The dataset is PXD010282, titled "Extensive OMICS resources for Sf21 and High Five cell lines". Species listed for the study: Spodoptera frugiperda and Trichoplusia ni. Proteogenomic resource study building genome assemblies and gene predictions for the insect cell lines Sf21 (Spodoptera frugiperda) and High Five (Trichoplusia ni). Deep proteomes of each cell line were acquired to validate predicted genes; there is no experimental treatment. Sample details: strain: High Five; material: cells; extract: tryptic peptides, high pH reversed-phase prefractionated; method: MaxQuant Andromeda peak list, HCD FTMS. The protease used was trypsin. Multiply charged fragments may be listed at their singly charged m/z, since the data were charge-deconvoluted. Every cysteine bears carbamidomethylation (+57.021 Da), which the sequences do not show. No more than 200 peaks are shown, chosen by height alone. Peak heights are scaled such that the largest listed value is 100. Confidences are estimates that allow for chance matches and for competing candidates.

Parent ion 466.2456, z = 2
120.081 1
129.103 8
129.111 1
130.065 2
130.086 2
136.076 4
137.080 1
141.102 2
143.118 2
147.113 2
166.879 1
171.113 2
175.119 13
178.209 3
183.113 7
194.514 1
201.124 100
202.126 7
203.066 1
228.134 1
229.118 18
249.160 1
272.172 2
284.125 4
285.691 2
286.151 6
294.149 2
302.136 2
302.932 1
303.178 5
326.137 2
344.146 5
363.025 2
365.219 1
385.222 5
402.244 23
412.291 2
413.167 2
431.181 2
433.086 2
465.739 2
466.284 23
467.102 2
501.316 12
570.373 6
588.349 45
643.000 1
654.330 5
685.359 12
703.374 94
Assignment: DLDSVVQR
Estimated confidence: 99%
Theoretical neutral mass: 930.4771 Da
Mass error: -0.4 ppm
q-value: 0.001
Observed mass: 930.477 Da
Residues the ladder does not order: D1-L2
Fragment ions:
- 175.119: y1+
- 303.178: y2+
- 402.244: y3+
- 501.316: y4+
- 588.349: y5+
- 703.374: y6+
- 229.118: b2+
- 344.146: b3+
- 431.181: b4+
- 286.151: y2-NH3+
- 385.222: y3-NH3+
- 685.359: y6-H2O+
- 326.137: b3-H2O+
- 413.167: b4-H2O+
- 201.124: a2+
- 203.066: int DS
- 228.134: int VQ
- 284.125: int DSV-H2O
- 302.136: int DSV
- 202.126: a2+ isotope